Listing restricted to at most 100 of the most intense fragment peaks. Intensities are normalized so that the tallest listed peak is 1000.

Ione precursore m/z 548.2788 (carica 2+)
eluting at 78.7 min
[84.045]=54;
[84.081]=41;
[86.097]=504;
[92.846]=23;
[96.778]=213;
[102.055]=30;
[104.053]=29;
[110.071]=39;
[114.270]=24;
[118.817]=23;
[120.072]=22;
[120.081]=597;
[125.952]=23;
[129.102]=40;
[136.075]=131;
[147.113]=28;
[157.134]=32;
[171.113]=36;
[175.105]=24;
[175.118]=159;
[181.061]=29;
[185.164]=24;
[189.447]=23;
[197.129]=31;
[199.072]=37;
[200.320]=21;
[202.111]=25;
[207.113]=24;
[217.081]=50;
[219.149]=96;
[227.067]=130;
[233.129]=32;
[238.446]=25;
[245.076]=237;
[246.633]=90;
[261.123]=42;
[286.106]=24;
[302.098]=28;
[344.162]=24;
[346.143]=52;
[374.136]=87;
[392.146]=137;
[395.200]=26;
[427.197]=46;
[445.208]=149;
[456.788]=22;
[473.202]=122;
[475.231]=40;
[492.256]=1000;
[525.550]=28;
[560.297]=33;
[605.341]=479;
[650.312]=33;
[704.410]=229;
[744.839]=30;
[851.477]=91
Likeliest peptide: EDFVLPGYR (near certain)
PTMs: none; Theoretical neutral mass: 1094.5397 Da; Precursor error: +3.1 ppm; Intensity explained: 74%; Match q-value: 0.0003; Source protein: Pyruvate dehydrogenase E1 component subunit alpha (pdhA, P21881); Position in protein: 98-106; Organism: Bacillus subtilis
Identified fragments: 492.256: y4, 120.081: imm(F), 86.097: imm(L/I), 605.341: y5, 245.076: b2, 704.410: y6, 175.118: y1, 392.146: b3, 136.075: imm(Y), 227.067: b2-H2O, 473.202: b4-H2O, 851.477: y7, 246.633: y4++, 374.136: b3-H2O, 84.045: imm(E-H2O), 217.081: a2, 475.231: y4-NH3, 102.055: a1, 395.200: y3

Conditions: The study covers Escherichia coli and Bacillus subtilis subsp. subtilis 6051-HGW. Cell pellets lysed in SDS/DTT buffer at 95 °C, FASP tryptic digestion; 400-800 ng peptides on C18 precolumn and 50 cm PepMap C18 column, 140 min gradient, Q Exactive Plus, MS1 resolution 70,000, data-dependent MS/MS. Conditions of this sample: strain: ATCC 6051; material: cells; medium: Bacillus minimal medium with glucose; treatment: glucose-2-13C labeling; dose: 0% 13C2 glucose (natural abundance). Proteins were subjected to digestion with trypsin. Run on Q Exactive Plus, fragmented with HCD.